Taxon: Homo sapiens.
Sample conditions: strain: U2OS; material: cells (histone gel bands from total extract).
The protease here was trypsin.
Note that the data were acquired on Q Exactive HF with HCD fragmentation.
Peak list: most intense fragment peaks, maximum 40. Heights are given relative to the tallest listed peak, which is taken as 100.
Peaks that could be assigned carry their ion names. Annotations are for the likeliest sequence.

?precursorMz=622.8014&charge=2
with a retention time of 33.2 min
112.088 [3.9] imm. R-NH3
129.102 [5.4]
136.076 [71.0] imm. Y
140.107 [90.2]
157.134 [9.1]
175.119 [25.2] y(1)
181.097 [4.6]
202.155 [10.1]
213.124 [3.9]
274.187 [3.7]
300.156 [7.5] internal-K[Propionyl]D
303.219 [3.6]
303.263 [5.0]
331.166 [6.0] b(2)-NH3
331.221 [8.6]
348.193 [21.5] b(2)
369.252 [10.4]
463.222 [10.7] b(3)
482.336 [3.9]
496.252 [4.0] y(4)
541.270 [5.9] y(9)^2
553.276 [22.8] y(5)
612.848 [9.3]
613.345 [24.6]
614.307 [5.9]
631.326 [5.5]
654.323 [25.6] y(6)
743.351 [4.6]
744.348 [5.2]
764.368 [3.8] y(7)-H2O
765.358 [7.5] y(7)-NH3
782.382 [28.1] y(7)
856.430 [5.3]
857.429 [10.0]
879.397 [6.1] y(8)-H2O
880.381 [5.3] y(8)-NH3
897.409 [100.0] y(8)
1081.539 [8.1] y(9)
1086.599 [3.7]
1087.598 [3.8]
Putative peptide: YK[Propionyl]DQTGGYTR - highly likely, 90%
Molecular formula: C54H81N15O19; Calculated monoisotopic mass: 1243.5833 Da; Mass error: +4.0 ppm; Share of listed intensity explained: 61%; Bonds covered: 7 of 9; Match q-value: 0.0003; From protein: Large ribosomal subunit protein bL17m (MRPL17, Q9NRX2); Protein positions: 97-106; Species: Homo sapiens